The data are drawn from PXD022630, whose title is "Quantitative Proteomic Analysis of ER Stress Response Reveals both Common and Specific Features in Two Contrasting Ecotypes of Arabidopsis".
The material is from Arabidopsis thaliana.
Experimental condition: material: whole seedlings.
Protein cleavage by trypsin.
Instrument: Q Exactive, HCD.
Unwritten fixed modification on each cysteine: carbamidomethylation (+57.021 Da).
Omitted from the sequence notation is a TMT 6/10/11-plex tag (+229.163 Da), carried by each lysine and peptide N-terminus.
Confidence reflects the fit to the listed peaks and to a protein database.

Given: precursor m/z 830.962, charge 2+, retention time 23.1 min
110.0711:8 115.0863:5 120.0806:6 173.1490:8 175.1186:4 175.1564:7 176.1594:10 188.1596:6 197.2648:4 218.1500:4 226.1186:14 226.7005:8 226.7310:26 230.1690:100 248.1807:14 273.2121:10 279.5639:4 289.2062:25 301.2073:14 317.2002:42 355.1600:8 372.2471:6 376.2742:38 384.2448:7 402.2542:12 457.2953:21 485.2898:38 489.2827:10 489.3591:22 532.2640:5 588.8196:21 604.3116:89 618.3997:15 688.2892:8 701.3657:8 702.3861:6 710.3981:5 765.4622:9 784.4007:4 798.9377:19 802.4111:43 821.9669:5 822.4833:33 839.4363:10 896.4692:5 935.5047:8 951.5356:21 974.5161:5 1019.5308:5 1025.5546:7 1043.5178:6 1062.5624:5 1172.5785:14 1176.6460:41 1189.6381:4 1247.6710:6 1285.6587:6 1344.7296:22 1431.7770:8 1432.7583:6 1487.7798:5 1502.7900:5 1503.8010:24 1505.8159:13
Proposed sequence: SPAPQEGFEIK (0.99)
Molecular formula: C70[13C]8H123N15[15N]2O22
Calculated monoisotopic mass: 1659.9238 Da
Share of listed intensity explained: 56%
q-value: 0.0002
Protein match: SWI/SNF complex component SNF12 homolog (At5g14170, Q9FMT4)
Location: 287-297
Organism: Arabidopsis thaliana
Order not fixed by the main ion series: P4-Q5
Ions assigned:
y(1) 376.2742
y(2) 489.3591
y(3) 618.3997
y(4) 765.4622
y(5) 822.4833
y(6) 951.5356
y(8) 1176.6460
y(8)²⁺ 588.8196
y(9) 1247.6710
y(10) 1344.7296
b(1) 317.2002
b(3) 485.2898
b(5) 710.3981
b(6) 839.4363
b(7) 896.4692
b(8) 1043.5178
b(9) 1172.5785
b(10) 1285.6587
y(7)-NH3 1062.5624
a(1) 289.2062
a(3) 457.2953
p-H2O²⁺ 821.9669
int. PQ 226.1186
int. PQE 355.1600
int. PQEGFE 688.2892
F immonium 120.0806
whole tag 230.1690